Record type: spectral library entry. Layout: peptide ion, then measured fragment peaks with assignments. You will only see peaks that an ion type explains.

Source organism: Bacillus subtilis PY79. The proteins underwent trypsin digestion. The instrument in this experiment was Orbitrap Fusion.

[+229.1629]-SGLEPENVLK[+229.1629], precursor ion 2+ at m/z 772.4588
230.171	100	whole tag
289.208	8	a1
317.203	14	b1
341.147	14	int(PEN)
374.225	24	b2
376.277	57	y1
440.216	7	int(PENV)
459.315	24	a3
487.310	30	b3
489.362	27	y2
588.358	19	a4
588.431	8	y3
616.353	55	b4
702.474	10	y4
814.455	8	a6
842.450	10	b6
928.570	40	y6
956.490	19	b7
1027.566	6	a8
1055.562	7	b8
Reliability: 99%

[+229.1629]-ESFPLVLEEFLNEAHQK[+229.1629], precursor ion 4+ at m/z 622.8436
102.055	3	imm(E)
110.071	8	imm(H)
120.081	16	imm(F)
183.150	4	int(PL-CO)
185.165	4	int(LV-CO)
211.145	3	int(PL)
213.160	3	int(LV)
215.140	8	int(LE-CO)
228.135	3	int(LN)
230.171	21	whole tag
231.098	2	int(EE-CO)
233.166	3	int(FL-CO)
241.082	2	int(EE-H2O)
243.135	9	int(LE)
244.094	5	int(NE)
249.124	4	int(EF-CO)
259.093	7	int(EE)
261.161	2	int(FL)
277.119	3	int(EF)
342.204	2	int(VLE)
359.214	7	b1
372.178	5	int(LEE)
376.277	34	y1
388.152	3	int(EEF-H2O)
406.162	5	int(EEF)
446.246	17	b2
486.325	2	y2-H2O
487.310	6	y2-NH3
504.336	34	y2
534.806	10	y7++
565.320	14	a3
575.304	6	b3-H2O
593.315	100	b3
641.395	46	y3
690.368	27	b4
712.433	25	y4
775.457	20	a5
803.452	98	b5
823.465	9	y5-H2O
841.476	14	y5
874.525	7	a6
902.521	41	b6
938.493	6	y6-NH3
955.517	37	y6
1015.599	3	b7
1068.602	9	y7
1215.667	19	y8
1326.697	11	y9-H2O
1344.714	12	y9
1455.743	9	y10-H2O
1473.758	17	y10
1569.819	2	y11-NH3
1586.841	10	y11
Reliability: 99%